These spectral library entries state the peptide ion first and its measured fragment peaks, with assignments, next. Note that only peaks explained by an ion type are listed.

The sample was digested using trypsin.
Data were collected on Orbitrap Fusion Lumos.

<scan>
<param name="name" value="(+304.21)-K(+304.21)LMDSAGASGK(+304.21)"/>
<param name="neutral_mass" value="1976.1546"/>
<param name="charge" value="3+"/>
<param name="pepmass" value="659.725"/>
<productMz>305.214 369.262 425.804 441.256 451.320 491.323 508.341 548.837 592.353 595.373 627.875 628.374 656.383 666.411 691.900 723.431 735.419 735.921 737.519 794.465 881.500 996.527 1096.668 1127.572 1240.651 1254.738 1311.758 1382.803</productMz>
<int>2295 2991 2153 556 2153 1923 4602 10000 3272 6302 2627 2901 3745 2377 3227 5776 1141 1548 1811 2299 6539 2839 1543 1134 1518 561 704 904</int>
<ann>"tag ion" "b1++" "b2++" "y7++" "y1" "b3++" "y2" "b4++" "b5++" "y3" "b6++" "b6++ M+1" "b7++" "y4" "b8++" "y5" "b9++" "b9++ M+1" "b1" "y6" "y7" "y8" "b4" "y9" "y10" "b6" "b7" "b8"</ann>
</scan>
Est. probability: 99%

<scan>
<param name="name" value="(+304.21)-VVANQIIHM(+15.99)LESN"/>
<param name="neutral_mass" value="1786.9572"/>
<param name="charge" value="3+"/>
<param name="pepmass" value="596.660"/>
<productMz>110.071 203.065 220.092 305.214 404.282 430.201 503.352 574.388 590.361 688.433 784.940 816.488 929.568 1042.658</productMz>
<int>2427 2269 3735 2420 5954 2738 10000 5550 4700 2990 2918 5511 3104 5382</int>
<ann>"imm H" "y2-NH3" "y2" "tag ion" "b1" "y7++" "b2" "b3" "b8++" "b4" "b11++" "b5" "b6" "b7"</ann>
</scan>
Est. probability: 99%